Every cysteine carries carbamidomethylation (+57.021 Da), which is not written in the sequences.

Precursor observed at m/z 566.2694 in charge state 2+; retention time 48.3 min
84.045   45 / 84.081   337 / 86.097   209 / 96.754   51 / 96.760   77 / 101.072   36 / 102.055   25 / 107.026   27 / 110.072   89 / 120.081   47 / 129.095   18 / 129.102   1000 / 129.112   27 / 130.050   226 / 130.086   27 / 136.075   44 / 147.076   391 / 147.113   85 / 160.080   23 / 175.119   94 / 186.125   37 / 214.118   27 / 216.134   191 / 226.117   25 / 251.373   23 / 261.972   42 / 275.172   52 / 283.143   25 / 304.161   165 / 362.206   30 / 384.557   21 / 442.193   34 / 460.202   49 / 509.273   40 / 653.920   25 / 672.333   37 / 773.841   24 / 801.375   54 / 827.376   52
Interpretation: DSKEYFSKQ
Estimated confidence: 99%
Modifications: none; Molecular formula: C50H74N12O18; Theoretical neutral mass: 1130.5244 Da; Error: -0.1 ppm; Cleavages seen: 6 of 8; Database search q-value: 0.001; Observed mass: 1130.524 Da; Order taken from the database: D1-K3
What each peak is: 147.076 is y1, 275.172 is y2, 362.206 is y3, 509.273 is y4, 672.333 is y5, 801.375 is y6, 460.202 is b4, 130.050 is y1-17, 442.193 is b4-18, 84.045 is E-18 immonium, 84.081 is K-17 immonium, 101.072 is Q immonium, 102.055 is E immonium, 120.081 is F immonium, 136.075 is Y immonium

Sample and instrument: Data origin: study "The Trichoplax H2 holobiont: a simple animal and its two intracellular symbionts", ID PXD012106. Organism of origin: Trichoplax sp. H2. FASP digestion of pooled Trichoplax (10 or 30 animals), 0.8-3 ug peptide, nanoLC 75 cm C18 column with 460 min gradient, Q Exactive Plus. Sample conditions: material: whole animals. Digestion protease: trypsin. Fragmentation was done with HCD.